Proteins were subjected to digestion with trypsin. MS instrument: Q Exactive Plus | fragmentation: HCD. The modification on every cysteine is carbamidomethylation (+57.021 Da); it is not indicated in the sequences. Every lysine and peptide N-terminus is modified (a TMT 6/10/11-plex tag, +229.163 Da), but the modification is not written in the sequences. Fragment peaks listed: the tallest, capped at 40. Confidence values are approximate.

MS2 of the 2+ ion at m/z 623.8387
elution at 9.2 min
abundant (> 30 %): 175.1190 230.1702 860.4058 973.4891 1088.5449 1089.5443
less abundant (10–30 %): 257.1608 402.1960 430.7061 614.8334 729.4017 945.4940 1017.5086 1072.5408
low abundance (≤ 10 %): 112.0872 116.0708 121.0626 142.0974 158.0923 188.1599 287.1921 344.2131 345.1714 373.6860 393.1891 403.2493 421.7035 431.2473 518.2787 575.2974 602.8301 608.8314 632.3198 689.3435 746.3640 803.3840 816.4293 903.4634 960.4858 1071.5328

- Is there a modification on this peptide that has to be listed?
  No modifications to list.

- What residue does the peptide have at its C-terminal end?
  Arginine, i.e. R.

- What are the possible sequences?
  #1 GGSSGGGGGGIVR (99%)

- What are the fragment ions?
  y1: 175.1190
b10: 860.4058
b11: 973.4891
intact tag: 230.1702
y2-NH3: 257.1608
a11: 945.4940
p-H2O 2+: 614.8334
y9: 729.4017
b9: 803.3840
y12: 960.4858
b1: 287.1921
y10: 816.4293
y1-NH3: 158.0923
b3: 431.2473
b6: 632.3198
y11: 903.4634
b4: 518.2787
b8: 746.3640
a3: 403.2493
b2: 344.2131
imm R-NH3: 112.0872
b7: 689.3435
b5: 575.2974

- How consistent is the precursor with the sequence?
  A theoretical m/z of 623.8387 puts the error at 0.0 ppm.

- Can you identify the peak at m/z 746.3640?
  That peak, m/z 746.3640, is b8: the first 8 residues (GGSSGGGG), charge 1+.

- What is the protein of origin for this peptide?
  ATP-dependent RNA helicase DDX42 (DDX42, Q5F485), residues 814 to 826.

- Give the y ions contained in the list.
  y1, y9, y10, y11 and y12.